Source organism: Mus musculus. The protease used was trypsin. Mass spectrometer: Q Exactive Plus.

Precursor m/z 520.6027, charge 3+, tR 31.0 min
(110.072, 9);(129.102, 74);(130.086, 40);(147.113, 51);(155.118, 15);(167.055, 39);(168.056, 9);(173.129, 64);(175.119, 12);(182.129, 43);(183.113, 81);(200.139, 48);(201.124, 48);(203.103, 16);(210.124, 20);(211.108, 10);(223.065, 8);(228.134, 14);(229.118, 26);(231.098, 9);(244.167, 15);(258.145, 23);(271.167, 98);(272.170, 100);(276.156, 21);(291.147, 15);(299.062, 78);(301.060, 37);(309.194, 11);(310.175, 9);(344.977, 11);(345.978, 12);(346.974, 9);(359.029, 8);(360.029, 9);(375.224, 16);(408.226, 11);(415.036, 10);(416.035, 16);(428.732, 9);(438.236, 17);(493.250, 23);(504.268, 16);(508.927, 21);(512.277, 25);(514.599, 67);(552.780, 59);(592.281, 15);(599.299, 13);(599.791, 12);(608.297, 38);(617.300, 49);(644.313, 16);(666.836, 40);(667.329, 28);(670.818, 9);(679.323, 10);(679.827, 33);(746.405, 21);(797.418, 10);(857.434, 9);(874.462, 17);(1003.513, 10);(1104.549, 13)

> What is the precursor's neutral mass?
A neutral mass of 1558.786 Da follows from (m/z − 1.00728) × 3.

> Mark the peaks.
y1-H2O at 129.102, precursor-H2O^3+ at 514.599, y9^2+ at 552.780, y1 at 147.113, y10^2+ at 617.300, a2 at 200.139, y1-NH3 at 130.086, y11^2+ at 666.836, y10-H2O^2+ at 608.297, y8-H2O^2+ at 493.250, y2-H2O at 258.145, y2 at 276.156, y6 at 746.405, b2-H2O at 210.124, y7 at 874.462, b4-H2O at 438.236, y3 at 375.224, y4 at 504.268, b2 at 228.134, y9 at 1104.549, b3-H2O at 309.194, b2-NH3 at 211.108, y8 at 1003.513, b3-NH3 at 310.175, y7-H2O^2+ at 428.732, y7-NH3 at 857.434

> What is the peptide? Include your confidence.
1. QVVETEQNKEVEK [99%]

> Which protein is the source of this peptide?
Centrosomal protein of 162 kDa (Cep162, Q6ZQ06), residues 1342 to 1354.